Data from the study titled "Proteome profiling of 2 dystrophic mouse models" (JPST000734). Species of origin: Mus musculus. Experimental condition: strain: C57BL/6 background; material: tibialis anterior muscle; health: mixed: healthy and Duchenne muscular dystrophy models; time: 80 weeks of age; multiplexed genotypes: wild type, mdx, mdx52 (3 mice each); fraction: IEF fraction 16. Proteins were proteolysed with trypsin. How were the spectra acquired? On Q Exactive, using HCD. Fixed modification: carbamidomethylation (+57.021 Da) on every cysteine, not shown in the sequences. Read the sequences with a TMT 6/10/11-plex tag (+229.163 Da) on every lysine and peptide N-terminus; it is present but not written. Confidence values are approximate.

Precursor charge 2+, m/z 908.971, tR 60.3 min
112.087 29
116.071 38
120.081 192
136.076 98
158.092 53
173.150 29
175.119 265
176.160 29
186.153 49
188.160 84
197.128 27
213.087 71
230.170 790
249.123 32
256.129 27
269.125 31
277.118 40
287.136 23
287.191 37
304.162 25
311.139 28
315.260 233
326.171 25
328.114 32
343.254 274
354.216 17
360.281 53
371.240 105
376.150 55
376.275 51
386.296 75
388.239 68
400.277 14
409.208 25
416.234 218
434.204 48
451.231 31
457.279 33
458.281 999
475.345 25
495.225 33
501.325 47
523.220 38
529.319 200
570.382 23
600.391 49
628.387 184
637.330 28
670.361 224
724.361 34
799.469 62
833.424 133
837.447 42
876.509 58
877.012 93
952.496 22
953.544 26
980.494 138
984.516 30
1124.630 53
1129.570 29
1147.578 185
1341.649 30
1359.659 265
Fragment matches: 175.119 y1 +R, 304.162 y2 +E, 451.231 y3 +F, 637.330 y5 +SV, 724.361 y6 +S, 837.447 y7 +I, 984.516 y8 +F, 1147.578 y9 +Y, 1359.659 y11 +PD, 343.254 b1 +L, 458.281 b2 +D, 670.361 b4 +PD, 833.424 b5 +Y, 980.494 b6 +F, 158.092 y1-NH3, 287.136 y2-NH3, 434.204 y3-NH3, 1129.570 y9-H2O, 1341.649 y11-H2O, 315.260 a1, 952.496 a6, 213.087 int DP, 249.123 int FE-CO, 277.118 int FE, 311.139 int YF, 328.114 int DPD, 376.150 int PDY, 523.220 int PDYF, 112.087 immonium R-NH3, 120.081 immonium F, 136.076 immonium Y, 230.170 intact tag
Candidate: LDPDYFISSVFER
Confidence: 99%
Intensity explained: 71%
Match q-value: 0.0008
Source protein: E3 ubiquitin-protein ligase UBR3 (Ubr3, Q5U430)